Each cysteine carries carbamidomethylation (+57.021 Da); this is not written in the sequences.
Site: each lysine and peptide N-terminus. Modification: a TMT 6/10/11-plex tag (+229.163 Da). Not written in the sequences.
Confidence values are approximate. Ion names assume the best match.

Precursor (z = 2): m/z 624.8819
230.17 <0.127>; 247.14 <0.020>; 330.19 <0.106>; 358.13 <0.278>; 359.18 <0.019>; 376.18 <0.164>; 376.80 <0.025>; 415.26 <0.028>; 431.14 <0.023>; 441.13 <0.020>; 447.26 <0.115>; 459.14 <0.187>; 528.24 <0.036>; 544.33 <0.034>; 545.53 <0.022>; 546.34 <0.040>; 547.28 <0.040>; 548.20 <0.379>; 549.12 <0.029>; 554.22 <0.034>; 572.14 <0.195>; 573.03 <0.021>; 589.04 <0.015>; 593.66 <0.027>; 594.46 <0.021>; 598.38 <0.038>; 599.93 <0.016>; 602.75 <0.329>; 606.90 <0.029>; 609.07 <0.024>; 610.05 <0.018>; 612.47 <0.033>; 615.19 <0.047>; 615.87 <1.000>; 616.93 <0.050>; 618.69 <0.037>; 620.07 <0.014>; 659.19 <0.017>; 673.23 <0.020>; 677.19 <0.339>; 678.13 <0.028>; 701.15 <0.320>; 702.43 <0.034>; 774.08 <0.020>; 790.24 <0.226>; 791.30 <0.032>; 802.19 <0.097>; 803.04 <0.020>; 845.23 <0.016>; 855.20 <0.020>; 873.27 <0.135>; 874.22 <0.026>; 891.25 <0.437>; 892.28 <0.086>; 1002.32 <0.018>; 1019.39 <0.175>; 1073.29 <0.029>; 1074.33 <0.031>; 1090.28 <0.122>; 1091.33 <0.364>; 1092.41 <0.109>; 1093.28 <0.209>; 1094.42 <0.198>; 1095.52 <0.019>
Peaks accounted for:
| m/z | ion |
|---|---|
| 330.19 | a1+ or y4-H2O++ |
| 358.13 | b1+ |
| 376.18 | y1+ |
| 431.14 | a2+ |
| 447.26 | y2+ |
| 459.14 | b2+ |
| 544.33 | a3+ |
| 548.20 | y3+ |
| 549.12 | y3+ M+1 |
| 554.22 | b3-H2O+ |
| 572.14 | b3+ |
| 573.03 | b3+ M+1 |
| 615.87 | p-H2O++ |
| 677.19 | y4+ |
| 678.13 | y4+ M+1 |
| 701.15 | b4+ |
| 790.24 | y5+ |
| 791.30 | y5+ M+1 |
| 802.19 | b5+ |
| 803.04 | b5+ M+1 |
| 855.20 | b6-H2O+ |
| 873.27 | b6+ |
| 891.25 | y6+ |
| 892.28 | y6+ M+1 |
Best candidate: QTIETAK
Estimated confidence: 0.99
Chemical formula: C49[13C]8H99N11[15N]2O17
Calculated monoisotopic mass: 1247.7491 Da
Error: +0.1 ppm
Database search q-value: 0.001
From protein: Serine/threonine-protein phosphatase 2B catalytic subunit gamma isoform (Ppp3cc, P48455)
Position in protein: 435-441
Protein's organism: Mus musculus
Measured neutral mass: 1247.749 Da

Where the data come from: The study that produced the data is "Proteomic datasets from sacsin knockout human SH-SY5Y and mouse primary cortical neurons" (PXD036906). Source species: Mus musculus. The peptides come from proteins digested with trypsin. Fragmentation = CID. Expect fragment mass errors of up to 0.5 m/z.